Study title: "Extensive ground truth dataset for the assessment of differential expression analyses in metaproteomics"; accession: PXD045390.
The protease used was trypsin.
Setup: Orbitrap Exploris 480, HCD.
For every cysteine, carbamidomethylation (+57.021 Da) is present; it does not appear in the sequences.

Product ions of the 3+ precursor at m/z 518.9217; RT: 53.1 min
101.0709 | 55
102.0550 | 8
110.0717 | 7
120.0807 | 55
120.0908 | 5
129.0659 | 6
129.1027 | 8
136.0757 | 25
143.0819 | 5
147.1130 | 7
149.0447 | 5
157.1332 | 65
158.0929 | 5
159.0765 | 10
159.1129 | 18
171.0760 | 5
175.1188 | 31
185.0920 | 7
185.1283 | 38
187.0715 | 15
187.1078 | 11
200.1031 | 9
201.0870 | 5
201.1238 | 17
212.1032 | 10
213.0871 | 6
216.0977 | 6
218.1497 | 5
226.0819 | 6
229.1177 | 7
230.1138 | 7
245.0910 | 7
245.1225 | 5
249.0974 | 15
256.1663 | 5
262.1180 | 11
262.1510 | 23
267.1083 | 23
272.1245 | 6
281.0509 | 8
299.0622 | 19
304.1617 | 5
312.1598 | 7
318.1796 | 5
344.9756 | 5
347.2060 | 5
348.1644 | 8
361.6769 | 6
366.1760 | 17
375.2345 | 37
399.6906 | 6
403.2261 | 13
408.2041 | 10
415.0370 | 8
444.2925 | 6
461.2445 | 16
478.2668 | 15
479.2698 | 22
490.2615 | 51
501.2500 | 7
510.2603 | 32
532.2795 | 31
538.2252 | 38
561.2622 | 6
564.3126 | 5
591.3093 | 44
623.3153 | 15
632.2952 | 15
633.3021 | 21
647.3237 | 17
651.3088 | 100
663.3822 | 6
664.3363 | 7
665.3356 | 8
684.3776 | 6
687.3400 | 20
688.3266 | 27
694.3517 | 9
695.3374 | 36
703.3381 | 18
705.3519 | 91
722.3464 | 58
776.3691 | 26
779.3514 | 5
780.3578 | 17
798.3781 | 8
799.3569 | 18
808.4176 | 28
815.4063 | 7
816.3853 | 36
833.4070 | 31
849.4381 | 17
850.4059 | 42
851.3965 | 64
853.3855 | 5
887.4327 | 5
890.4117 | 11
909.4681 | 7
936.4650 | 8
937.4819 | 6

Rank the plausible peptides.
1. EHVGDLAQNTDLSR (99%)

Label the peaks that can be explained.
101.07 immonium Q
102.06 a(1)
110.07 immonium H
157.13 int. LA-CO
158.09 y(1)-NH3
175.12 y(1)
185.13 int. LA
200.10 int. AQ
201.12 int. LS
212.10 b(4)++
216.10 int. NT
229.12 int. DL
245.12 y(2)-NH3
249.10 b(2)-H2O
262.15 y(2)
267.11 b(2)
272.12 int. VGD
348.16 b(3)-H2O
361.68 b(7)++
366.18 b(3)
375.23 y(3)
408.20 y(7)-H2O++
490.26 y(4)
538.23 b(5)
591.31 y(5)
623.32 a(6)
633.30 b(6)-H2O
651.31 b(6)
687.34 y(6)-H2O
688.33 y(6)-NH3
694.35 a(7)
705.35 y(6)
722.35 b(7)
815.41 y(7)-H2O
816.39 y(7)-NH3
833.41 y(7)
850.41 b(8)

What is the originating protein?
ATP-dependent protease ATPase subunit HslU (hslU, Q1MNB3, Rhizobium johnstonii), residues 419 to 432 (shared; other genes: 1).

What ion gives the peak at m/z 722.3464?
Ion b(7) is the peak at m/z 722.3464: the first 7 residues (EHVGDLA), charge 1+.